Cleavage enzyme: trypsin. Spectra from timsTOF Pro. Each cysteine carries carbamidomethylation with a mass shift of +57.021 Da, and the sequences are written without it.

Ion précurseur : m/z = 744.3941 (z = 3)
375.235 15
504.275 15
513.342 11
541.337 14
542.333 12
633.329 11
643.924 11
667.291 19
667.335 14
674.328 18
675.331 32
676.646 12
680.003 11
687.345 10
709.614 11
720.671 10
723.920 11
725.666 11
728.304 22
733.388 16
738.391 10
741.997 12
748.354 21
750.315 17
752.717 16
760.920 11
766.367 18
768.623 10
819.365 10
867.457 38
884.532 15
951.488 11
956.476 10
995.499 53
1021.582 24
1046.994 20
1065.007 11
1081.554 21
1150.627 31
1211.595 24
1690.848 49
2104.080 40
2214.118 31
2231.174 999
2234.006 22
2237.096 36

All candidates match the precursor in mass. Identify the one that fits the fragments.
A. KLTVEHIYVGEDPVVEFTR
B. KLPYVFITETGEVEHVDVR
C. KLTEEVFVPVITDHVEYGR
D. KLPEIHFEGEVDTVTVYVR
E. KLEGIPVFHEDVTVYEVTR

Best fit: E
Totals of matched b and y ions: 1 for A, 1 for B, 1 for C, 1 for D and 14 for E.

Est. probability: 0.99
Peak annotations: 2231.17 is p+, 995.50 is y17++, 1690.85 is y14+, 867.46 is y7+, 1150.63 is b10+, 1021.58 is b9+, 1081.55 is y9+, 674.33 is y11++, 733.39 is b13++, 504.28 is y4+, 375.24 is y3+, 884.53 is b8+, 541.34 is b5+, 667.34 is y5+, 633.33 is b11++, 513.34 is a5+, 738.39 is p-H2O+++